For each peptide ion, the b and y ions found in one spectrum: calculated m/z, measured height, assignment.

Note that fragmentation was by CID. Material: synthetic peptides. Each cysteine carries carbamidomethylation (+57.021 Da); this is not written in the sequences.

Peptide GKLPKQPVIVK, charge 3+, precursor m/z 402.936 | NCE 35
147.1128 11 y1
186.1237 26 b2
229.6705 12 y4^2+
246.1812 11 y2
262.6814 6 b5^2+
278.1969 36 y5^2+
299.2078 18 b3
326.7107 30 b6^2+
342.2262 7 y6^2+
359.2653 16 y3
375.2371 12 b7^2+
396.2605 8 b4
406.2737 5 y7^2+
424.7713 10 b8^2+
454.8000 65 y8^2+
458.3337 9 y4
481.3133 13 b9^2+
511.3420 92 y9^2+
524.3555 48 b5
530.8475 14 b10^2+
555.3865 100 y5
575.3895 3 y10^2+
652.4141 7 b6
683.4450 8 y6
811.5400 1 y7

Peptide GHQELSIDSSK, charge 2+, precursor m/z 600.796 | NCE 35
195.0876 45 b2
234.1448 3 y2
321.1768 25 y3
323.1462 17 b3
436.2038 15 y4
452.1888 17 b4
503.7562 2 y9^2+
549.2878 10 y5
565.2729 22 b5
572.2856 17 y10^2+
636.3199 38 y6
652.3049 7 b6
749.4039 34 y7
765.3890 6 b7
878.4465 60 y8
880.4159 23 b8
967.4479 4 b9
1006.5051 100 y9
1054.4800 3 b10

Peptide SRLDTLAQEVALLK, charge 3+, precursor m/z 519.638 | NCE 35
147.1128 1 y1
187.1441 4 y3^2+
244.1404 1 b2
260.1969 20 y2
336.7182 4 y6^2+
343.6952 22 b6^2+
357.2245 3 b3
373.2809 26 y3
379.2138 89 b7^2+
400.7475 65 y7^2+
436.2660 68 y8^2+
443.2431 62 b8^2+
444.3181 42 y4
472.2514 7 b4
492.8080 5 y9^2+
507.7644 99 b9^2+
543.3865 83 y5
557.2986 25 b10^2+
573.2991 17 b5
592.8171 42 b11^2+
600.8453 2 y11^2+
649.3591 38 b12^2+
657.3874 3 y12^2+
672.4291 96 y6
686.3832 72 b6
705.9012 100 b13^2+
757.4203 46 b7
800.4876 88 y7
871.5247 26 y8
885.4789 8 b8
1014.5214 3 b9